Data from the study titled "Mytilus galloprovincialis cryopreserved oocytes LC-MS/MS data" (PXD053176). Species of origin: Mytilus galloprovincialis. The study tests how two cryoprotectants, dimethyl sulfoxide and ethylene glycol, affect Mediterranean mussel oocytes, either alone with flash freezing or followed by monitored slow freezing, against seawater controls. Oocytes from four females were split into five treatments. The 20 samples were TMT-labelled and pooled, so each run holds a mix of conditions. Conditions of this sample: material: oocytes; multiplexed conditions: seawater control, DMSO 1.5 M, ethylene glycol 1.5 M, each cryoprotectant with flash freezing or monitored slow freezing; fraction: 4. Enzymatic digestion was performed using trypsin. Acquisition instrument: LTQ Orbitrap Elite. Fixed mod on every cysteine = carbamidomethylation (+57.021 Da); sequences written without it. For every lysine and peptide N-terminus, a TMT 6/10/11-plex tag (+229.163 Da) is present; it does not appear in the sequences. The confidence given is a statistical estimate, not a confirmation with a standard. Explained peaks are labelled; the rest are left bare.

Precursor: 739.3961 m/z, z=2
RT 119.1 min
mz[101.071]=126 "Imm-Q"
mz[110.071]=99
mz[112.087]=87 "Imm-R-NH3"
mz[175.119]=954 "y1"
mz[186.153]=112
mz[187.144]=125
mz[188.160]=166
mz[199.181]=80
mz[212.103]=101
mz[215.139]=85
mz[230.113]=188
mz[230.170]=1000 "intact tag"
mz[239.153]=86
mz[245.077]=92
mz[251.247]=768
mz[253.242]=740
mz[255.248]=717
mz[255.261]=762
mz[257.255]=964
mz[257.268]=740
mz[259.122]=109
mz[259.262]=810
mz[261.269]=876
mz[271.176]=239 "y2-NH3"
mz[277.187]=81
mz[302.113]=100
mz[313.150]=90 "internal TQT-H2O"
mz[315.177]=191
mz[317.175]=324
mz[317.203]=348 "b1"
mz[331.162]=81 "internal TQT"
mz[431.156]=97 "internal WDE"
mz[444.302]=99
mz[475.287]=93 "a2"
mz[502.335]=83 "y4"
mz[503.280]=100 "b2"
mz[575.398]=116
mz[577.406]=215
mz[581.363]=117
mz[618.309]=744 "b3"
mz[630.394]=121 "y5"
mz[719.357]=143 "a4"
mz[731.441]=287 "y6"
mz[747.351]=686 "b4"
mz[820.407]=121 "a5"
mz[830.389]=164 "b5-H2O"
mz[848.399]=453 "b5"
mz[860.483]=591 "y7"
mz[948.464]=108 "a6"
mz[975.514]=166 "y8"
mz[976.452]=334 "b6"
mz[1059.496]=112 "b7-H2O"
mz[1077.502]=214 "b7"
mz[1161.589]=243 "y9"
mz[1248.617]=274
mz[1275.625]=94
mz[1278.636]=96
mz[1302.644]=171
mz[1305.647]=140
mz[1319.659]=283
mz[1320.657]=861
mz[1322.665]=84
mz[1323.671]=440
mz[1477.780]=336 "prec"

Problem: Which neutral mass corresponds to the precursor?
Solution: Computed: 1476.778 Da. Method: (m/z − 1.00728) × 2.

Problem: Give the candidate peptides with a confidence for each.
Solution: SWDETQTLLR (99%)

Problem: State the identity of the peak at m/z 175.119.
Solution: m/z 175.119 = y1; the last residue (R), charge 1+.

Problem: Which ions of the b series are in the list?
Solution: b1, b2, b3, b4, b5, b6 and b7.

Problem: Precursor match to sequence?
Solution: That is an error of +0.1 ppm, since the calculated m/z is 739.3961.

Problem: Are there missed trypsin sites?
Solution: None were missed.